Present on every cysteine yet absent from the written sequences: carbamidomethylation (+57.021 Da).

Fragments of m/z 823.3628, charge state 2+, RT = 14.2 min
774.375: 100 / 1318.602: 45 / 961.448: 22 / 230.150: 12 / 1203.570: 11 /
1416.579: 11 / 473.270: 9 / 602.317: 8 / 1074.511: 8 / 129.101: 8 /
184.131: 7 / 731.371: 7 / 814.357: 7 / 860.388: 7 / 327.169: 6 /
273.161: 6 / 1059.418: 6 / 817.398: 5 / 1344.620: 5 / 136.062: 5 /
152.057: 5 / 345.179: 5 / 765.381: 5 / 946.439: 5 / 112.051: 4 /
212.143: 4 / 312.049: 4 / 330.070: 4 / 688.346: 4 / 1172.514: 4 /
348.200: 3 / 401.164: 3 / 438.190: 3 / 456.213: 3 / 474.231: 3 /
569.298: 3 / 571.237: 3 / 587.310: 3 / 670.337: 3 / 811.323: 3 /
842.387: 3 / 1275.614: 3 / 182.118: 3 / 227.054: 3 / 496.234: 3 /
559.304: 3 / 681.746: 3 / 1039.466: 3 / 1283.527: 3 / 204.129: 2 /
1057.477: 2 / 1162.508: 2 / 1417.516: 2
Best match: TKDELTEEESLS(+79.97)GK, almost certain, 98%
Mods: phosphorylation on S12 | Chemical formula: C64H109N16O32P | Cleavages seen: 10 of 13 | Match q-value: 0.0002 | Order not shown by the fragments: T1-K2, S12-K14
Peaks accounted for:
774.375: 100 <p-H3PO4 2+> / 1318.602: 45 <y12-H3PO4> / 961.448: 22 <y9-H3PO4> / 230.150: 12 <b2> / 1203.570: 11 <y11-H3PO4> /
1416.579: 11 <y12> / 473.270: 9 <y5-H3PO4> / 602.317: 8 <y6-H3PO4> / 1074.511: 8 <y10-H3PO4> / 129.101: 8 <y1-H2O> /
184.131: 7 <none> / 731.371: 7 <y7-H3PO4> / 814.357: 7 <p-H2O 2+> / 860.388: 7 <y8-H3PO4> / 327.169: 6 <b3-H2O> /
273.161: 6 <y3-H3PO4> / 1059.418: 6 <y9> / 817.398: 5 <b7> / 1344.620: 5 <b12-H3PO4> / 136.062: 5 <none> /
152.057: 5 <none> / 345.179: 5 <b3> / 765.381: 5 <none> / 946.439: 5 <b8> / 112.051: 4 <none> /
212.143: 4 <b2-H2O> / 312.049: 4 <none> / 330.070: 4 <none> / 688.346: 4 <b6> / 1172.514: 4 <y10> /
348.200: 3 <none> / 401.164: 3 <none> / 438.190: 3 <none> / 456.213: 3 <b4-H2O> / 474.231: 3 <none> /
569.298: 3 <b5-H2O> / 571.237: 3 <y5> / 587.310: 3 <b5> / 670.337: 3 <b6-H2O> / 811.323: 3 <y7-H2O> /
842.387: 3 <none> / 1275.614: 3 <b11> / 182.118: 3 <none> / 227.054: 3 <none> / 496.234: 3 <none> /
559.304: 3 <none> / 681.746: 3 <none> / 1039.466: 3 <none> / 1283.527: 3 <y11-H2O> / 204.129: 2 <none> /
1057.477: 2 <b9-H2O> / 1162.508: 2 <b10> / 1417.516: 2 <none>

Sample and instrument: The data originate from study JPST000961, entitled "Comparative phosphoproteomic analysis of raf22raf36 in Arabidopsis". Species: Arabidopsis thaliana. The sample was digested using trypsin. Which instrument? TripleTOF 5600.